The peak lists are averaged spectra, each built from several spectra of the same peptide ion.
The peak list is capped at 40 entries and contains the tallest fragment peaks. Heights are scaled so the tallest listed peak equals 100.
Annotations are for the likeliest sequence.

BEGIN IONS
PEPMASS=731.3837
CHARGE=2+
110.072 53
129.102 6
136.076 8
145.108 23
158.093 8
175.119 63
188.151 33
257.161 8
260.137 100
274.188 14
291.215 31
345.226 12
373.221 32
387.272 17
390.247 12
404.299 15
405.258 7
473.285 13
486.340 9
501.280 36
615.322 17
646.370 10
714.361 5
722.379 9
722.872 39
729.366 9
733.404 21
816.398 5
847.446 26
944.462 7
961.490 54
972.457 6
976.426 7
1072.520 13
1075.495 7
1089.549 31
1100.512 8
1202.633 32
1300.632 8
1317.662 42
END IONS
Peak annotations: {"145.108": "tag ion", "158.093": "y1-NH3", "175.119": "y1", "257.161": "y2-NH3", "260.137": "b1", "274.188": "y2", "345.226": "a2", "373.221": "b2", "387.272": "y3", "473.285": "a3", "486.340": "y4", "501.280": "b3", "615.322": "b4", "646.370": "y5", "722.379": "parent-H2O 2+", "722.872": "parent-NH3 2+", "729.366": "b5", "733.404": "y6", "816.398": "b6", "847.446": "y7", "944.462": "y8-NH3", "961.490": "y8", "976.426": "b7", "1072.520": "y9-NH3", "1075.495": "b8", "1089.549": "y9", "1202.633": "y10"}
Peptide call: [iTRAQ4plex]-DLQNNSC[Carbamidomethyl]VIVR
Match confidence: 99%
Lower-ranked matches: none found
PTMs: an iTRAQ 4-plex tag on the N-terminus and carbamidomethylation on C7; Chemical formula: C57[13C]3H104N19[15N]O20S; Theoretical neutral mass: 1460.7527 Da; Matched intensity: 73%; Protein's organism: Plasmodium falciparum

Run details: Taxonomy: Plasmodium falciparum. Acquired with HCD fragmentation.